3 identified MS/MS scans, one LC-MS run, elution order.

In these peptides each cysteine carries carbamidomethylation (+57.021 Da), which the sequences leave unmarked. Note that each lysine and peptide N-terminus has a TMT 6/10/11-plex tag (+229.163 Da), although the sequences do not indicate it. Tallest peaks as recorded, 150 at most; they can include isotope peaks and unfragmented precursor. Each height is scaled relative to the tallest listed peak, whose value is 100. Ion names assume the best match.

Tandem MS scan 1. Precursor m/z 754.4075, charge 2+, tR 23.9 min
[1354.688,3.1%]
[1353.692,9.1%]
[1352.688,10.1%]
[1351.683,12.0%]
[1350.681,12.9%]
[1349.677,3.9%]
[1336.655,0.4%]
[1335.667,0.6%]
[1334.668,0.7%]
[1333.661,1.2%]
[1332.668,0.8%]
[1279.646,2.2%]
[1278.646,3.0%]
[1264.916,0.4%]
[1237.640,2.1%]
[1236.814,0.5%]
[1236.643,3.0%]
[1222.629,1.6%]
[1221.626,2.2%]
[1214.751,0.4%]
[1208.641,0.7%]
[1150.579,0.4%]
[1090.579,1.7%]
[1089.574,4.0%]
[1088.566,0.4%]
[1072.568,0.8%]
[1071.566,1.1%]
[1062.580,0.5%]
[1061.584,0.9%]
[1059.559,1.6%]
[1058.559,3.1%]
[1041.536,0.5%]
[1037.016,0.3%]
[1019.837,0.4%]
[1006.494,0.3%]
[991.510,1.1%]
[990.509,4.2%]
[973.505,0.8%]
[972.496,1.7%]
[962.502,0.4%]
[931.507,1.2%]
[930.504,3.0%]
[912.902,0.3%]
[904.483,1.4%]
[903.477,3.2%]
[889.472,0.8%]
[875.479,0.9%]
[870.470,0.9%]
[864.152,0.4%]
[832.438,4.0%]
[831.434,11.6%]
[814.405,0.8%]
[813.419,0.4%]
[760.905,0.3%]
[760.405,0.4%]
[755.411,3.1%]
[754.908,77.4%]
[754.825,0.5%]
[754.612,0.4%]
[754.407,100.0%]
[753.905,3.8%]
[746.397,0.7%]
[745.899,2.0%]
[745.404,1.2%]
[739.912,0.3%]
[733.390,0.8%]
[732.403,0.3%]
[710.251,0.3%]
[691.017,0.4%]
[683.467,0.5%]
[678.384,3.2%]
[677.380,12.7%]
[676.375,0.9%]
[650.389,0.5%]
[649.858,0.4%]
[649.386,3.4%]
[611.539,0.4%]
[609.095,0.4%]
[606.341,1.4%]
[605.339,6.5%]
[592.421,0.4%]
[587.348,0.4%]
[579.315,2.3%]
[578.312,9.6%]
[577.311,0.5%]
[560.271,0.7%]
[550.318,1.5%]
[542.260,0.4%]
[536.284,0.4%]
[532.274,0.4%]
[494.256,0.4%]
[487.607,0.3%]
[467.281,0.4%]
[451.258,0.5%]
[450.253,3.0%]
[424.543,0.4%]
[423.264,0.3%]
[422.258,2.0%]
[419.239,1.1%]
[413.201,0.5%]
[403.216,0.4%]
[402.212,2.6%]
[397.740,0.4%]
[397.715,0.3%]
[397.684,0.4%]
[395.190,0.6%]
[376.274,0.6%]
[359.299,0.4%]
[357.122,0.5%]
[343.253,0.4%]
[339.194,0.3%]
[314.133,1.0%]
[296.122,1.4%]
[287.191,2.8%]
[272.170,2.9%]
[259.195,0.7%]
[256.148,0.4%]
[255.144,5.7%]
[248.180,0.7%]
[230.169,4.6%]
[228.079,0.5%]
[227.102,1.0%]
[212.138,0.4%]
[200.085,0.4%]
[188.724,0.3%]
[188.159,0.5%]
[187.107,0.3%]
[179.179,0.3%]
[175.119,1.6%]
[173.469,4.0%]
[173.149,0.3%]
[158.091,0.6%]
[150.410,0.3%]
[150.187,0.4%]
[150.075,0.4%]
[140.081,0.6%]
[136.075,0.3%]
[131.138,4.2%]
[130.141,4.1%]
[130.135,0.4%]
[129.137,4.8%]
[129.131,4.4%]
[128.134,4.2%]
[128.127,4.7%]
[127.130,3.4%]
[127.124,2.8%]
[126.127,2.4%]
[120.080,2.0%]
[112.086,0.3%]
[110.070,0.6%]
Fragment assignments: y1 at 175.119, y2 at 272.170, y3 at 419.239, y5 at 605.339, y7 at 831.434, y8 at 930.504, y9 at 1058.559, y10 at 1221.626, b1 at 287.191, b2 at 450.253, b3 at 578.312, b4 at 677.380, b6 at 903.477, b7 at 990.509, b8 at 1089.574, b9 at 1236.643, y1-NH3 at 158.091, y2-NH3 at 255.144, y3-NH3 at 402.212, y7-H2O at 813.419, y7-NH3 at 814.405, y9-NH3 at 1041.536, b7-H2O at 972.496, b8-H2O at 1071.566, a1 at 259.195, a2 at 422.258, a3 at 550.318, a4 at 649.386, a6 at 875.479, a8 at 1061.584, a9 at 1208.641, precursor-H2O++ at 745.404, precursor-NH3++ at 745.899, precursor++ at 754.407, int SV at 187.107, int PE at 227.102, int PES-H2O at 296.122, int PES at 314.133, int VPES at 413.201, int PESVF at 560.271, immonium R-NH3 at 112.086, immonium F at 120.080, immonium Y at 136.075, tag ion at 230.169, tag reporter at 126.127, tag reporter at 127.124, tag reporter at 127.130, tag reporter at 128.127, tag reporter at 128.134, tag reporter at 129.131, tag reporter at 129.137, tag reporter at 130.135, tag reporter at 130.141, tag reporter at 131.138, y2-NH3 13C at 256.148, y3-NH3 13C at 403.216, a2 13C at 423.264, b2 13C at 451.258, b3 13C at 579.315, y5 13C at 606.341, a4 13C at 650.389, b4 13C at 678.384, precursor-NH3++ 13C at 746.397, precursor++ 13C at 754.908, precursor++ 13C2 at 755.411, y7 13C at 832.438, b6 13C at 904.483, y8 13C at 931.507, b7-H2O 13C at 973.505, b7 13C at 991.510, y9 13C at 1059.559, a8 13C at 1062.580, b8-H2O 13C at 1072.568, b8 13C at 1090.579, y10 13C at 1222.629, b9 13C at 1237.640
Sequence: GYQVPESVFPR [0.99]
Error: -1.9 ppm

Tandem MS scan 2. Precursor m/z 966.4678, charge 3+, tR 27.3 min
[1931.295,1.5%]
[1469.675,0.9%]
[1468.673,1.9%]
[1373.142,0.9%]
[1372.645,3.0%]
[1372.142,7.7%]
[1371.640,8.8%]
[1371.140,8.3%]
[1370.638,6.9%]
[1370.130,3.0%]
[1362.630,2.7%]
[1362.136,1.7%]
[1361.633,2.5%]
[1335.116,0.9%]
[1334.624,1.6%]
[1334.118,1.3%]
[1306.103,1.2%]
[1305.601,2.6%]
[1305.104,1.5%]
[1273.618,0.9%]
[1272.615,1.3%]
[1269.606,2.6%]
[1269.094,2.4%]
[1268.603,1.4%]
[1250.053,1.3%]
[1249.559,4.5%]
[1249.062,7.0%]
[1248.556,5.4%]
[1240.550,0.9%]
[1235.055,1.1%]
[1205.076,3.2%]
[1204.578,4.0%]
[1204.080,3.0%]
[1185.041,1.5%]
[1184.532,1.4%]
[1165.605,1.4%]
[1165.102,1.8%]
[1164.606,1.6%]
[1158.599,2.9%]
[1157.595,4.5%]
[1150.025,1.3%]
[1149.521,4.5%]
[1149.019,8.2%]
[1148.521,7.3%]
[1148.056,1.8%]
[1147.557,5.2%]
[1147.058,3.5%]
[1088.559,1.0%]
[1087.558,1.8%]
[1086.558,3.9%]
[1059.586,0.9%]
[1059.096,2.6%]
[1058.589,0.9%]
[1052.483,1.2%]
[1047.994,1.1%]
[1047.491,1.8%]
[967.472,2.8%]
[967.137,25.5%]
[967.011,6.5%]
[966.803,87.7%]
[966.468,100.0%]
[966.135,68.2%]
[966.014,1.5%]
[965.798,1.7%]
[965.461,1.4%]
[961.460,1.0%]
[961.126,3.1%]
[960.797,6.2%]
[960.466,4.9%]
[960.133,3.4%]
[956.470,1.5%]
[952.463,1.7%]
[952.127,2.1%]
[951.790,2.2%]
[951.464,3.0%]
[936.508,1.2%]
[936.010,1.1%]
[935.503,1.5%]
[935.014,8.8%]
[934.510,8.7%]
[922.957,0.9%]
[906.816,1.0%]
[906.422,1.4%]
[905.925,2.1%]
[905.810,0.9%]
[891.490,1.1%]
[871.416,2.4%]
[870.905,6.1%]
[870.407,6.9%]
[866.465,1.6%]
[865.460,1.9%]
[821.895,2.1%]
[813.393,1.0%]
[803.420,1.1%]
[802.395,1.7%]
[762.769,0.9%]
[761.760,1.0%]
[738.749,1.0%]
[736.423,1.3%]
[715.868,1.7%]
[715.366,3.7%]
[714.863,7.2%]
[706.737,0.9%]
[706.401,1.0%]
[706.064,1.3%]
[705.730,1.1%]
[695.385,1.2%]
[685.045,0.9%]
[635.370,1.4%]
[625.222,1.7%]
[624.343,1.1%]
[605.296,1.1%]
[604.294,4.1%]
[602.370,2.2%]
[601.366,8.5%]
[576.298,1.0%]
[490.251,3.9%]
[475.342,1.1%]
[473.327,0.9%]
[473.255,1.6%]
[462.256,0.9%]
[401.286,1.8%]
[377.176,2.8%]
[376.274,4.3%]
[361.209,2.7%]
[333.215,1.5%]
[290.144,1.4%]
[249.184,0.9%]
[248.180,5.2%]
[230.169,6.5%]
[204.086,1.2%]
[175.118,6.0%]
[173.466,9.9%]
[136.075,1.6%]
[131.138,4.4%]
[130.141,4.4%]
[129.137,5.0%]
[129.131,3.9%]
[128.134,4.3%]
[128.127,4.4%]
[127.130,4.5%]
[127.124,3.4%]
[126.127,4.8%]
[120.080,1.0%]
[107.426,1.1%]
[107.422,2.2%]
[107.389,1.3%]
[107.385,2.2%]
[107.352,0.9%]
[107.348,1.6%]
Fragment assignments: y1 at 175.118, y3 at 401.286, y5 at 601.366, y7 at 803.420, y9 at 1086.558, y10 at 1157.595, y11 at 1272.615, y12++ at 714.863, y16++ at 922.957, y20++ at 1147.058, y21++ at 1204.080, y22++ at 1268.603, b1 at 361.209, b2 at 490.251, b3 at 604.294, b5 at 802.395, b7 at 1052.483, b9 at 1240.550, b11 at 1468.673, b13++ at 870.407, b14++ at 905.925, b16++ at 1047.491, b18++ at 1148.521, b20++ at 1248.556, b21++ at 1305.104, b22++ at 1361.633, a1 at 333.215, a2 at 462.256, a3 at 576.298, precursor-H2O+++ at 960.133, precursor+++ at 966.135, immonium Y at 136.075, tag ion at 230.169, tag reporter at 126.127, tag reporter at 127.124, tag reporter at 127.130, tag reporter at 128.127, tag reporter at 128.134, tag reporter at 129.131, tag reporter at 129.137, tag reporter at 130.141, tag reporter at 131.138, y5 13C at 602.370, b3 13C at 605.296, y12++ 13C at 715.366, y12++ 13C2 at 715.868, b13++ 13C at 870.905, b14++ 13C at 906.422, precursor-H2O+++ 13C at 960.466, precursor-H2O+++ 13C2 at 960.797, precursor-H2O+++ 13C3 at 961.126, precursor+++ 13C at 966.468, precursor+++ 13C2 at 966.803, precursor+++ 13C3 at 967.137, b16++ 13C at 1047.994, y9 13C at 1087.558, y9 13C2 at 1088.559, y20++ 13C at 1147.557, y20++ 13C2 at 1148.056, b18++ 13C at 1149.019, b18++ 13C2 at 1149.521, b18++ 13C3 at 1150.025, y10 13C at 1158.599, y21++ 13C at 1204.578, y21++ 13C2 at 1205.076, b20++ 13C at 1249.062, b20++ 13C2 at 1249.559, b20++ 13C3 at 1250.053, y11 13C at 1273.618, b21++ 13C at 1305.601, b21++ 13C2 at 1306.103, b22++ 13C at 1362.136, b22++ 13C2 at 1362.630, b11 13C at 1469.675
Sequence: MENPTYSSTLDRDAPWSDAEILR via the M+1 peak [0.99]

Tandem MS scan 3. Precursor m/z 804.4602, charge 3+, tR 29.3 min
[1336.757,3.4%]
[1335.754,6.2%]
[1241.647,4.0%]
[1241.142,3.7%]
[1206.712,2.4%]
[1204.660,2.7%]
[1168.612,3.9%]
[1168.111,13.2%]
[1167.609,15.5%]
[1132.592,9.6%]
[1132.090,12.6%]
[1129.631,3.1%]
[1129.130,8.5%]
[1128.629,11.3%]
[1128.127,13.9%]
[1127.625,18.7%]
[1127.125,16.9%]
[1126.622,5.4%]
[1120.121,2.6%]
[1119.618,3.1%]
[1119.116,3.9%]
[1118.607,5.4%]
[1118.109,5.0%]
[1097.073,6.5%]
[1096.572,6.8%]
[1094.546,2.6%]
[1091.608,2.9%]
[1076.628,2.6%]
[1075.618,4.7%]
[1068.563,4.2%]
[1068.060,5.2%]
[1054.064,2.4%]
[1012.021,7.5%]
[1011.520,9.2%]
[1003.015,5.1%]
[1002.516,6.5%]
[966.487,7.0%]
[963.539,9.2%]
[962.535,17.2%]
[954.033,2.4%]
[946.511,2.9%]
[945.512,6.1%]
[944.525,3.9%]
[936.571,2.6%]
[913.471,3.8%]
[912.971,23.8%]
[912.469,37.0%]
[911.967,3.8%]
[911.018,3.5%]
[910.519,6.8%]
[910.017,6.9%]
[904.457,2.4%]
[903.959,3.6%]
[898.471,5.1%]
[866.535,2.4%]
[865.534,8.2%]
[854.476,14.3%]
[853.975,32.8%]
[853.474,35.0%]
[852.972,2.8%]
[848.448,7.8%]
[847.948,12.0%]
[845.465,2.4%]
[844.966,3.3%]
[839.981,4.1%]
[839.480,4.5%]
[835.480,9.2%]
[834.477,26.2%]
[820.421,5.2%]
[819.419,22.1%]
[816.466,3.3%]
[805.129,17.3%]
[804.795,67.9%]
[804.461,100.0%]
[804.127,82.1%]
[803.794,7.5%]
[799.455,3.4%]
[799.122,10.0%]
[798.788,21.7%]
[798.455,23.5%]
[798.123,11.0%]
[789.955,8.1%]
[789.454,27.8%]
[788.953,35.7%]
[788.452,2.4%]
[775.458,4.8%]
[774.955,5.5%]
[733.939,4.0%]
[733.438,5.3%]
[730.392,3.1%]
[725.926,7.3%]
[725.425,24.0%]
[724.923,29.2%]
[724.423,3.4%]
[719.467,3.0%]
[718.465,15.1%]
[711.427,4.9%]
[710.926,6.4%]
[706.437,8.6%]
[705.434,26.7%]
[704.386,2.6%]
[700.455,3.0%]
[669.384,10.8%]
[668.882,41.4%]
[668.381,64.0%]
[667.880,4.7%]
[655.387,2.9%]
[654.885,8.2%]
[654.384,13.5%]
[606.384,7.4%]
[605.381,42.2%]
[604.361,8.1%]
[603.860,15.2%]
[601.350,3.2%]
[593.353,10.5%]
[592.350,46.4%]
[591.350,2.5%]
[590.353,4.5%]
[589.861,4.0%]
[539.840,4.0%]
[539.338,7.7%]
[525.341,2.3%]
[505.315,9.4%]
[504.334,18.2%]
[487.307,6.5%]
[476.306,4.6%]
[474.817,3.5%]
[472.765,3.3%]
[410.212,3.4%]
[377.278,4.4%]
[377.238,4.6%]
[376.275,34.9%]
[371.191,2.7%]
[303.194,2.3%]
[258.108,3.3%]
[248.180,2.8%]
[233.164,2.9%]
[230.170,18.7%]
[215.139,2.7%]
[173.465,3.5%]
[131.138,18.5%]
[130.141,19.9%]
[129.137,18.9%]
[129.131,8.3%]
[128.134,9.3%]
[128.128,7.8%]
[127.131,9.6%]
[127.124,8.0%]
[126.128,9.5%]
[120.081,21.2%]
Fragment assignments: y1 at 376.275, y2 at 505.315, y3 at 592.350, y4 at 705.434, y5 at 834.477, y6 at 962.535, y7 at 1075.618, y8 at 1204.660, b1 at 377.238, b4++ at 474.817, b5++ at 539.338, b6 at 1206.712, b6++ at 603.860, b7 at 1335.754, b7++ at 668.381, b8++ at 724.923, b9++ at 788.953, b10++ at 853.474, b11++ at 910.017, y2-H2O at 487.307, y5-H2O at 816.466, y6-H2O at 944.525, y6-NH3 at 945.512, y6-H2O++ at 472.765, b10-NH3++ at 844.966, precursor-H2O+++ at 798.123, precursor-NH3+++ at 798.455, precursor+++ at 804.127, int LT at 215.139, int QE at 258.108, int EIQ at 371.191, immonium F at 120.081, tag ion at 230.170, tag reporter at 126.128, tag reporter at 127.124, tag reporter at 127.131, tag reporter at 128.128, tag reporter at 128.134, tag reporter at 129.131, tag reporter at 129.137, tag reporter at 130.141, tag reporter at 131.138, y1 13C at 377.278, b5++ 13C at 539.840, y3 13C at 593.353, b6++ 13C at 604.361, b7++ 13C at 668.882, b7++ 13C2 at 669.384, y4 13C at 706.437, b8++ 13C at 725.425, b8++ 13C2 at 725.926, b9++ 13C at 789.454, b9++ 13C2 at 789.955, precursor-NH3+++ 13C at 798.788, precursor-NH3+++ 13C2 at 799.122, precursor-NH3+++ 13C3 at 799.455, precursor+++ 13C at 804.461, precursor+++ 13C2 at 804.795, precursor+++ 13C3 at 805.129, y5 13C at 835.480, b10-NH3++ 13C at 845.465, b10++ 13C at 853.975, b10++ 13C2 at 854.476, b11++ 13C at 910.519, b11++ 13C2 at 911.018, y6-NH3 13C at 946.511, y6 13C at 963.539, y7 13C at 1076.628, b7 13C at 1336.757
Sequence: FKLTEEEIQEISEK via the M+1 peak [0.99]

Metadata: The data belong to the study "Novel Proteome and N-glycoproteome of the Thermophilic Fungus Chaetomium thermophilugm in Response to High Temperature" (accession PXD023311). The sample was prepared from Thermochaetoides thermophila. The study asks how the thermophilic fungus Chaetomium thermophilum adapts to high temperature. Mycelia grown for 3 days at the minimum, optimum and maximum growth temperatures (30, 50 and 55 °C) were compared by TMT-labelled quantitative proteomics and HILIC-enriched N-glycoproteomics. The sample: strain: CGMCC 3.17990; material: mycelium; medium: CCM medium; time: 3 days growth; temperature: 30, 50 and 55 °C mixed in one TMT set; fraction: 11. Digested with trypsin. The mass spectrometer used was Q Exactive Plus, with HCD as the fragmentation method.